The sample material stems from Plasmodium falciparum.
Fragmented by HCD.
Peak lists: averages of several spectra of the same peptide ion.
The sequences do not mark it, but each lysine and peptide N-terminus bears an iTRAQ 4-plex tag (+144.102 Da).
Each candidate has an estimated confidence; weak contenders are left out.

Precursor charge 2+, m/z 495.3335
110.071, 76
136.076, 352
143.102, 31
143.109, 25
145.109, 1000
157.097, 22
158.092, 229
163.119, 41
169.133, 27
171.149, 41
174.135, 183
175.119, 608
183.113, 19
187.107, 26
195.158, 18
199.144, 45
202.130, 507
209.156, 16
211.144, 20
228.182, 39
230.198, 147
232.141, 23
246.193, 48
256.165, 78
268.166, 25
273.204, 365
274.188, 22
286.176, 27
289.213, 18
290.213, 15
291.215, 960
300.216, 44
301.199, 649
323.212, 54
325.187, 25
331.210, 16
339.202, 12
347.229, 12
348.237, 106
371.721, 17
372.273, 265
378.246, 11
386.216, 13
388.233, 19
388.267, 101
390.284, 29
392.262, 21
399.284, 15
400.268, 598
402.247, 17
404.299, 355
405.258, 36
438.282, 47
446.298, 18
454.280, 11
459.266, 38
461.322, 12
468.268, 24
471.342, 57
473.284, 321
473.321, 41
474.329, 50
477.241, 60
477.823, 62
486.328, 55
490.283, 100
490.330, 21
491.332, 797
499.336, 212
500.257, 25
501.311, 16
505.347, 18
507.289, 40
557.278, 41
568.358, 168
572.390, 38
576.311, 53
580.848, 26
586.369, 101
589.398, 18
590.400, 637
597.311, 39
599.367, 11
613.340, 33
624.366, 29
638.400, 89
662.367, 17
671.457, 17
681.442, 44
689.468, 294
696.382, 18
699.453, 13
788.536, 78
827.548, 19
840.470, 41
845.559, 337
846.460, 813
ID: GVVVSIK
How sure: 99%
Other contenders: nothing close
Formula: C40[13C]6H84N10[15N]2O11
Monoisotopic mass: 988.6525 Da
Intensity explained: 61%
Cleavages seen: 6 of 6
Annotation:
y1 +K: 291.215
y2 +I: 404.299
y3 +S: 491.332
y4 +V: 590.400
y5 +V: 689.468
y6 +V: 788.536
b1 +G: 202.130
b2 +V: 301.199
b3 +V: 400.268
b4 +V: 499.336
b5 +S: 586.369
b6 +I: 699.453
y1-NH3: 274.188
y3-H2O: 473.321
y4-H2O: 572.390
y5-H2O: 671.457
b5-H2O: 568.358
b6-H2O: 681.442
a1: 174.135
a2: 273.204
a3: 372.273
a4: 471.342
p-H2O 2+: 486.328
internal-VV-CO: 171.149
internal-VS: 187.107
internal-VV: 199.144
internal-VVS-H2O: 268.166
internal-VVS: 286.176
tag ion: 145.109